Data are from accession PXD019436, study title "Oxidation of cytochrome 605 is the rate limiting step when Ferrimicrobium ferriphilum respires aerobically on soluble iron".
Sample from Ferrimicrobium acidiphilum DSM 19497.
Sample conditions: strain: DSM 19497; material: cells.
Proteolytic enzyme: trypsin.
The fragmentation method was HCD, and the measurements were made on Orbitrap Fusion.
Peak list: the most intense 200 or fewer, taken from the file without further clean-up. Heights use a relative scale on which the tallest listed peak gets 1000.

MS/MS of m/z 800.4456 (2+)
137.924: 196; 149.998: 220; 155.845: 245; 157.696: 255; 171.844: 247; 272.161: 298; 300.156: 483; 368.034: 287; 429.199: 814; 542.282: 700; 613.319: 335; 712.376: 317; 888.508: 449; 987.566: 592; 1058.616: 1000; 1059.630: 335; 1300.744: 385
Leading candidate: [Formyl]-TGIELAVEEAVLSLK
Conf.: tentative, 40%
Also possible: other - tentative, 60%
Neutral mass: 1598.877 Da
Fragment annotation: 272.161 -> a3; 300.156 -> b3; 429.199 -> b4; 542.282 -> b5; 613.319 -> b6; 712.376 -> b7; 888.508 -> y8; 987.566 -> y9; 1058.616 -> y10; 1300.744 -> y12